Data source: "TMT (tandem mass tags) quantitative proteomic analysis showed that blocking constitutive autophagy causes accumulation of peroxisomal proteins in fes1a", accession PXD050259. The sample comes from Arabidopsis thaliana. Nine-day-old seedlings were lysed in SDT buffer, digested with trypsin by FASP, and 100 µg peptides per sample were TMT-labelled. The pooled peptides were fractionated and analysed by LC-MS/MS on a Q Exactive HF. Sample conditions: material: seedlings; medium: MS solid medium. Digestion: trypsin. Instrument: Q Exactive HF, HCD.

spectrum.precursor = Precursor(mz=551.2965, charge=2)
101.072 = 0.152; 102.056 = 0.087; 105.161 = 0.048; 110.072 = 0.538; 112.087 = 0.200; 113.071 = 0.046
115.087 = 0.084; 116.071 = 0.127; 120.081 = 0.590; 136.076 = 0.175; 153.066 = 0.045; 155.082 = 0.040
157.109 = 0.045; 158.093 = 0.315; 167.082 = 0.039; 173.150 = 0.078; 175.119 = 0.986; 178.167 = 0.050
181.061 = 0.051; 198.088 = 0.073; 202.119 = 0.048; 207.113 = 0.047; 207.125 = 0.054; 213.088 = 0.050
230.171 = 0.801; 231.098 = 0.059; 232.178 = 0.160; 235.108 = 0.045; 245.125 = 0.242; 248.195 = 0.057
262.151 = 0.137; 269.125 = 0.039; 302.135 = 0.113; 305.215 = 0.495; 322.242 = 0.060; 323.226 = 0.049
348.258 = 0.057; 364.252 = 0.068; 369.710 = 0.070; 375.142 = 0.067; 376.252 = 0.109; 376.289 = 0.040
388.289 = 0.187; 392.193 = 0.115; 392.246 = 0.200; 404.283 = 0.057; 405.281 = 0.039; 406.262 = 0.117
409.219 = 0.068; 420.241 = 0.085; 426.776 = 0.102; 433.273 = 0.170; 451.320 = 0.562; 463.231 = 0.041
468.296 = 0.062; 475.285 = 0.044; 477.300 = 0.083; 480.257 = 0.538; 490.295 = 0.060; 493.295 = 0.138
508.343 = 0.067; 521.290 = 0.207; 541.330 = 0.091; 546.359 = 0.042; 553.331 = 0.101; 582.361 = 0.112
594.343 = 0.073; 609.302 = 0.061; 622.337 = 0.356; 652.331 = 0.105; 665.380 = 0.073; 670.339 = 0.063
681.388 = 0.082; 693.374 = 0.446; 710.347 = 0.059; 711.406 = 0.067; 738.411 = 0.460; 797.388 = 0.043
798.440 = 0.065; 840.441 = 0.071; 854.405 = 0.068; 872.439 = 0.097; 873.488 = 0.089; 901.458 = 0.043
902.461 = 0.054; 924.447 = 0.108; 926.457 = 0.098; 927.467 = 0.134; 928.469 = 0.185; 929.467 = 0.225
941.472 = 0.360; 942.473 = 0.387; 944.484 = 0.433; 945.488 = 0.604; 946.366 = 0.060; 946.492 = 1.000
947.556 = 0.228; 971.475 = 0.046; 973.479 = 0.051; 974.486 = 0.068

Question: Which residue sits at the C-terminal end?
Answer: R, that is, arginine.

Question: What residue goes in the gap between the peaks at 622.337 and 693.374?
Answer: The spacing of 71.037 matches alanine (A), whose residue mass is 71.037.

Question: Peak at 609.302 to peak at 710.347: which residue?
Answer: The observed gap, 101.045, agrees with the residue mass of threonine (T), 101.048.

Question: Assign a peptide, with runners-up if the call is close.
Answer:
1) (tmtpro)-STEAFSR 0.99

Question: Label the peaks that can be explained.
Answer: [(175.12, "y1"), (262.15, "y2"), (409.22, "y3"), (480.26, "y4"), (609.30, "y5"), (710.35, "y6"), (392.25, "b1"), (493.30, "b2"), (622.34, "b3"), (693.37, "b4"), (840.44, "b5"), (927.47, "b6"), (157.11, "y1-H2O"), (158.09, "y1-NH3"), (245.13, "y2-NH3"), (392.19, "y3-NH3"), (463.23, "y4-NH3"), (475.29, "b2-H2O"), (364.25, "a1"), (594.34, "a3"), (665.38, "a4"), (302.14, "int. TEA"), (102.06, "imm(E)"), (112.09, "imm(R-NH3)"), (120.08, "imm(F)"), (305.22, "whole tag")]

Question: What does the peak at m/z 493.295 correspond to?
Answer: The identity of the m/z 493.295 peak is b2: the first 2 residues (ST), charge 1+.

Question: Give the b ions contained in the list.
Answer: b1, b2, b3, b4, b5 and b6.

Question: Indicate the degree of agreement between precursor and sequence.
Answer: Error in ppm: -0.2 (calculated m/z 551.2966).